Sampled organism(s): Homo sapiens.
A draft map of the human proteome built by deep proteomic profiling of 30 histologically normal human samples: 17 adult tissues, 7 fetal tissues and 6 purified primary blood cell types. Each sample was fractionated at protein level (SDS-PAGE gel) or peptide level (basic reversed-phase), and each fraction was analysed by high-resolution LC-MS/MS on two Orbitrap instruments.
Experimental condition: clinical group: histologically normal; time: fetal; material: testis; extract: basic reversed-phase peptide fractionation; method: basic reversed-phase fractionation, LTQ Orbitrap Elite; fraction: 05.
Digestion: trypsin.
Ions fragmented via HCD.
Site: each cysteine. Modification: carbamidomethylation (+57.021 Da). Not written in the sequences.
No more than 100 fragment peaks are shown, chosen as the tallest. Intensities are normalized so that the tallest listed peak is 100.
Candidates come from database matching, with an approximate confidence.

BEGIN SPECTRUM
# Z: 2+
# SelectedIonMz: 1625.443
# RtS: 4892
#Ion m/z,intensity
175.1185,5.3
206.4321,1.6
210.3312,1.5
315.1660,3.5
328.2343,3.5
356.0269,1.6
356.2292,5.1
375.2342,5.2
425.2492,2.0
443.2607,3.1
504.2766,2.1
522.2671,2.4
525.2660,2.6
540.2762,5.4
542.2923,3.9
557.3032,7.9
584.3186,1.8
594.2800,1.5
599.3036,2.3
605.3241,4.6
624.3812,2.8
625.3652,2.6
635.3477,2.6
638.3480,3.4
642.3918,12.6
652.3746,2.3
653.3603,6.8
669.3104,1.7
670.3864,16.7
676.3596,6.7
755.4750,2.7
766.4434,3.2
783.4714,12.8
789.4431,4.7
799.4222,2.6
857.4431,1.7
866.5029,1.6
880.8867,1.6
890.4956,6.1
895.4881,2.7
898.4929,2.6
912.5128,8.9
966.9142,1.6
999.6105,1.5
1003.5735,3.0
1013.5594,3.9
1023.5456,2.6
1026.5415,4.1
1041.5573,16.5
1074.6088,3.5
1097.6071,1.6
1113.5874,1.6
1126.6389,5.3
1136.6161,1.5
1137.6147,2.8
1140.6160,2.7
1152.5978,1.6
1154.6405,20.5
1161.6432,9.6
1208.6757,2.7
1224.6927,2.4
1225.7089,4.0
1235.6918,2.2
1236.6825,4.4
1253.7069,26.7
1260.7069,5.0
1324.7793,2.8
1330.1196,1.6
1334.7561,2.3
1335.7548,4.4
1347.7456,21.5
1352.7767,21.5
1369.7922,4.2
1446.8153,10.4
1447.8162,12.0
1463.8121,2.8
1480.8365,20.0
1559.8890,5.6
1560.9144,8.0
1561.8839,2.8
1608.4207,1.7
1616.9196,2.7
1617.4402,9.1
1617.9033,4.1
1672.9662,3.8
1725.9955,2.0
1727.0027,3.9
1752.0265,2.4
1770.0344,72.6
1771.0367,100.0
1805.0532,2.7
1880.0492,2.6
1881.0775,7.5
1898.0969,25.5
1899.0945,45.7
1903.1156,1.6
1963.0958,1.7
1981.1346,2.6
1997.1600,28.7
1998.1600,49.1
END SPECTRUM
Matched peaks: [(175.1185, "y1"), (375.2342, "y3"), (504.2766, "y4"), (605.3241, "y5"), (676.3596, "y6"), (789.4431, "y7"), (890.4956, "y8"), (1003.5735, "y9"), (1074.6088, "y10"), (1161.6432, "y11"), (1260.7069, "y12"), (1347.7456, "y13"), (1446.8153, "y14"), (1559.8890, "y15"), (1672.9662, "y16"), (1770.0344, "y17"), (1898.0969, "y18"), (1997.1600, "y19"), (1447.8162, "y27++"), (356.2292, "b4"), (443.2607, "b5"), (557.3032, "b6"), (670.3864, "b7"), (783.4714, "b8"), (912.5128, "b9"), (1041.5573, "b10"), (1154.6405, "b11"), (1253.7069, "b12"), (1352.7767, "b13"), (1480.8365, "b14"), (1903.1156, "b18"), (1752.0265, "y17-H2O"), (1881.0775, "y18-NH3"), (425.2492, "b5-H2O"), (540.2762, "b6-NH3"), (652.3746, "b7-H2O"), (653.3603, "b7-NH3"), (766.4434, "b8-NH3"), (895.4881, "b9-NH3"), (1023.5456, "b10-H2O"), (1137.6147, "b11-NH3"), (1235.6918, "b12-H2O"), (1236.6825, "b12-NH3"), (1334.7561, "b13-H2O"), (1335.7548, "b13-NH3"), (1463.8121, "b14-NH3"), (328.2343, "a4"), (642.3918, "a7"), (755.4750, "a8"), (1013.5594, "a10"), (1126.6389, "a11"), (1225.7089, "a12"), (1324.7793, "a13"), (1616.9196, "parent-NH3++"), (315.1660, "int. ISN"), (1771.0367, "y17 isotope"), (1899.0945, "y18 isotope"), (1998.1600, "y19 isotope")]
Sequence: KGGISNILEELVVQPLLVSVSALTLATETVR
ID confidence: very high
Bond coverage: 26 of 30
Species: Homo sapiens
Residues whose order the peaks leave open: K1-I4, T29-V30